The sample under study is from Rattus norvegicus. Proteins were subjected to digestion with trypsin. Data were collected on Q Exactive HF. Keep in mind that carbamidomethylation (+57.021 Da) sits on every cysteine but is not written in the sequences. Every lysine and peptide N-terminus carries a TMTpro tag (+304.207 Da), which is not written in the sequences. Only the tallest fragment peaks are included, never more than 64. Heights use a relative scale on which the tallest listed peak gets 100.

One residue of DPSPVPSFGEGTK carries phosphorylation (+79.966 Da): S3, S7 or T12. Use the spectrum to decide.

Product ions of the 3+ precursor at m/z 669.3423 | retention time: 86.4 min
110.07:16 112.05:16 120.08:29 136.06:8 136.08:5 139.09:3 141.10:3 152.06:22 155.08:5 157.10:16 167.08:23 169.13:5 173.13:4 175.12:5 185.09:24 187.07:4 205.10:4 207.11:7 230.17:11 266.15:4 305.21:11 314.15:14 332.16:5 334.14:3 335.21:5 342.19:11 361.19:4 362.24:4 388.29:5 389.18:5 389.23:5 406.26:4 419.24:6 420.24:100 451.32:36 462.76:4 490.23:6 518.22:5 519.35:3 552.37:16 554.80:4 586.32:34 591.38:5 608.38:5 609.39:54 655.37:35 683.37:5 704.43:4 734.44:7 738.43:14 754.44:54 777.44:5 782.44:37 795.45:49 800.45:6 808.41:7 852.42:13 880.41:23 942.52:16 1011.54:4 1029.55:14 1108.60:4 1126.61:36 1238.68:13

Putting the modification on S3 matches b5 at 880.41, y7 at 1029.55 and y8 at 1126.61; putting it on S7 does not. Ion evidence (y3 at 609.39, y5 at 795.45 and y8 at 1126.61) fits S3, not T12. The peptide is DPS[+79.9663]PVPSFGEGTK; the site is S3.

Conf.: confident, 99%
Peak labels: {"imm. F": 120.08, "int. PS-CO": 157.10, "int. PS-H2O": 167.08, "int. PS": 185.09, "int. GE": 187.07, "int. FG": 205.10, "whole tag": 305.21, "int. PSF-H2O": 314.15, "int. PSF": 332.16, "int. FGE": 334.14, "int. PSFG": 389.18, "y5-H2O²⁺": 389.23, "b1": 420.24, "y1": 451.32, "y6-H2O²⁺": 462.76, "int. PSFGE": 518.22, "y2": 552.37, "y8-H2O²⁺": 554.80, "b3-H3PO4": 586.32, "y3-H2O": 591.38, "y3": 609.39, "b4-H3PO4": 683.37, "y4": 738.43, "y5-H2O": 777.44, "b5-H3PO4": 782.44, "y5": 795.45, "a5": 852.42, "b5": 880.41, "y6": 942.52, "y7-H2O": 1011.54, "y7": 1029.55, "y8-H2O": 1108.60, "y8": 1126.61}